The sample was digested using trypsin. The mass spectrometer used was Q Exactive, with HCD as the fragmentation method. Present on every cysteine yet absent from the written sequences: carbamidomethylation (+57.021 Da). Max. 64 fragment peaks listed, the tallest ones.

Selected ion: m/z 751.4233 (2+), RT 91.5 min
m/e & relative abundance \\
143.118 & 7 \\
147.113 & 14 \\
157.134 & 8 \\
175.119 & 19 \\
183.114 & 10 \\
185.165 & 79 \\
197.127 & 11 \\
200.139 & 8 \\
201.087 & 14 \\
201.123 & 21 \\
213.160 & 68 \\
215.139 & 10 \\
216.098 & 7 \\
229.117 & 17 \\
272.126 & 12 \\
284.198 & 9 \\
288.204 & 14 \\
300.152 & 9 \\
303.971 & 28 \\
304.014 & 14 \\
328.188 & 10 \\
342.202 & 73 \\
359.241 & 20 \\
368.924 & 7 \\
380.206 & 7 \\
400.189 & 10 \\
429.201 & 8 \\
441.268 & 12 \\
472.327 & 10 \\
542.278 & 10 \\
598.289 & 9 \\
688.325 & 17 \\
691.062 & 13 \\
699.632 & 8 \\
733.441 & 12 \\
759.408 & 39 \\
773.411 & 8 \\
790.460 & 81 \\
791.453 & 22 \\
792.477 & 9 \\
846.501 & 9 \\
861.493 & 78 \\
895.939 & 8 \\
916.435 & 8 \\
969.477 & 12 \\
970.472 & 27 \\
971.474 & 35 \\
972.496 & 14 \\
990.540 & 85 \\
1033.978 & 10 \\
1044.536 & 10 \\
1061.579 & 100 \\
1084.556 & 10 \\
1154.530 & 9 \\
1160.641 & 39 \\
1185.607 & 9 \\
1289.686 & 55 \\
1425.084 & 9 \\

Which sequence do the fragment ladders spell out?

The neutral mass calculated from the precursor m/z 751.4233 and charge 2+ is 1500.832 Da.

y series, reading in from the C-terminus, initial value water plus a proton (19.018):
y1 175.119: +156.101 = R
y2 288.204: +113.085 = L/I
y3 359.241: +71.037 = A
y4 472.327: +113.086 = L/I
y6 733.441: +261.114 = tentatively F + N, order unknown
y7 790.460: +57.019 = G
y8 861.493: +71.033 = A
y9 990.540: +129.047 = E
y10 1061.579: +71.039 = A
y11 1160.641: +99.062 = V
y12 1289.686: +129.045 = E
Intact peptide (MH+) less the final y ion: 212.15 = tentatively L/I + V, order unknown

With a proton (1.007) as the starting point, the b ladder from the N-terminus reads:
b2 213.160: +212.153 = tentatively L/I + V, order unknown
b3 342.202: +129.042 = E
b4 441.268: +99.066 = V

From these steps alone: [gap 212.153]EVAEAG[gap 261.114]LALR. L is written for L/I.

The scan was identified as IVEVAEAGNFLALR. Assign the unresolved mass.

212.153: IV, 212.152 by calculation
261.114: NF, 261.111 by calculation
Calculated mass 1500.830 Da; observed 1500.832 Da.

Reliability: 99%
Ions assigned: 175.119 [y(1)] | 185.165 [a(2)] | 201.087 [internal AE] | 201.123 [internal VE-CO] | 213.160 [b(2)] | 229.117 [internal VE] | 272.126 [internal AEA] | 288.204 [y(2)] | 328.188 [internal VEV] | 342.202 [b(3)] | 359.241 [y(3)] | 429.201 [internal EVAE] | 441.268 [b(4)] | 472.327 [y(4)] | 733.441 [y(6)] | 790.460 [y(7)] | 861.493 [y(8)] | 990.540 [y(9)] | 1044.536 [y(10)-NH3] | 1061.579 [y(10)] | 1160.641 [y(11)] | 1289.686 [y(12)]